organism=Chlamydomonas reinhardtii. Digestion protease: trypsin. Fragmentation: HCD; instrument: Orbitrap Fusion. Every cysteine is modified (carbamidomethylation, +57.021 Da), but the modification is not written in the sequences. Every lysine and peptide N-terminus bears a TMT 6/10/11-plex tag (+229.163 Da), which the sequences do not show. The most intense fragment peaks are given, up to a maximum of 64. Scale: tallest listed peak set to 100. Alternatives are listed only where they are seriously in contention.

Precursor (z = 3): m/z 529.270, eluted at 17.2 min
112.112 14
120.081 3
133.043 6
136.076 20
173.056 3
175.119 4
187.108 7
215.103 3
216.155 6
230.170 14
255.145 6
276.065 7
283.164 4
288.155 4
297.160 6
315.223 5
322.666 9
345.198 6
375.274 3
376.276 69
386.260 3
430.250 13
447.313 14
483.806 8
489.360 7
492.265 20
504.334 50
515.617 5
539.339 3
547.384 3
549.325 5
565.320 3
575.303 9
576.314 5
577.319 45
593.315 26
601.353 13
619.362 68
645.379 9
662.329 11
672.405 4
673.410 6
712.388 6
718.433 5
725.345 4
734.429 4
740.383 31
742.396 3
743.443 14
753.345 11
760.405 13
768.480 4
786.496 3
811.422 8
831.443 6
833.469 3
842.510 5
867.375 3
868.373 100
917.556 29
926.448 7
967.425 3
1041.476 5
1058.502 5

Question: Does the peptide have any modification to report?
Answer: Yes, it carries deamidation on N7.

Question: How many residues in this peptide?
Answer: Peptide length = 10 residues.

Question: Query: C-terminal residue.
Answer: That is lysine (K).

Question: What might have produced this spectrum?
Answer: DFTCDVN[Deamidated]GAK
Confidence in the match: 0.99

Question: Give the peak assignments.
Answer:
376.276	y1
447.313	y2
504.334	y3
619.362	y4
718.433	y5
345.198	b1
492.265	b2
593.315	b3
753.345	b4
868.373	b5
601.353	y4-H2O
575.303	b3-H2O
565.320	a3
725.345	a4
173.056	int N[Deamidated]G
187.108	int DV-CO
215.103	int DV
276.065	int CD
120.081	imm. F
133.043	imm. C(cam)
230.170	cleaved tag